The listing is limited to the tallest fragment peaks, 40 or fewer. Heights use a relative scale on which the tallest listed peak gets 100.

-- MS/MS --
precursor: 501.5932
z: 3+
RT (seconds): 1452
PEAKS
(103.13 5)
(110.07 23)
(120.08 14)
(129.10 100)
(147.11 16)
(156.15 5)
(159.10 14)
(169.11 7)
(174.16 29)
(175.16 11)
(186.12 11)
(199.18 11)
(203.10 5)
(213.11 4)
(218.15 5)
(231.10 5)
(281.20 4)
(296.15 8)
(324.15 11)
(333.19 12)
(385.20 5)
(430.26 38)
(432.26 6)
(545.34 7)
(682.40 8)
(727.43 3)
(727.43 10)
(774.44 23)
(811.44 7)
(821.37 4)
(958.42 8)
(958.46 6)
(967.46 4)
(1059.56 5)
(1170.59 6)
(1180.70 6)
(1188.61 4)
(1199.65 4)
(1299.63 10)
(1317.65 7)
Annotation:
  110.07 H immonium
  120.08 F immonium
  129.10 y1-H2O
  147.11 y1
  186.12 b2
  333.19 y2
  432.26 y3
  545.34 y4
  682.40 y5
  811.44 y6
  821.37 b7
  958.42 b8
  1059.56 y8
  1188.61 y9
  1299.63 y10-H2O
  1317.65 y10
Proposed peptides:
1) GKEETFEHIVWK - confident, 99%
Modified residues: none
Chemical formula: C70H103N17O20
Monoisotopic mass: 1501.7565 Da
Precursor mass error: +0.8 ppm
Bonds covered: 9 of 11
Observed mass: 1501.758 Da
Stretches of unproven order: G1-K2, T5-F6

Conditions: Peptides were produced with trypsin as the protease.